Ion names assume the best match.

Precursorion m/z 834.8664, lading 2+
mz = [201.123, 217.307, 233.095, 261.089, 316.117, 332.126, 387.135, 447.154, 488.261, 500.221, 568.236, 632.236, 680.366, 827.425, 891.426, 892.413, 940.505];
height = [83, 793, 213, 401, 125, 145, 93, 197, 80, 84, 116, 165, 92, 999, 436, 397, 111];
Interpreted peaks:
y8	891.426
b2	261.089
b3	332.126
b4	447.154
y8-CH4SO	827.425
y9-CH4SO	940.505
a2	233.095
int. EAD	316.117
int. PSM[+15.9949]QGD	632.236
Candidate peptides:
#1 MEADMSIPSM[+15.9949]QGDLK: 0.90
Modified residues: oxidation on M10; Elemental formula: C67H113N17O26S3; Theoretical neutral mass: 1667.7205 Da; Mass error: -1.3 ppm; Matched intensity: 62%; Bonds covered: 4 of 14; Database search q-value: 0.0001; From protein: Protein AHNAK2 (AHNAK2, Q8IVF2); Position in protein: 4493-4507; Taxon: Homo sapiens; Order not shown by the fragments: M1-E2, M5-I7, P8-K15

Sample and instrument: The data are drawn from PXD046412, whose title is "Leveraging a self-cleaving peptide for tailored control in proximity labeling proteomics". Sample origin: Homo sapiens. Digestion: trypsin. Instrument used: Q Exactive HF. Fragments with a clear isotope pattern were recalculated as singly charged ions.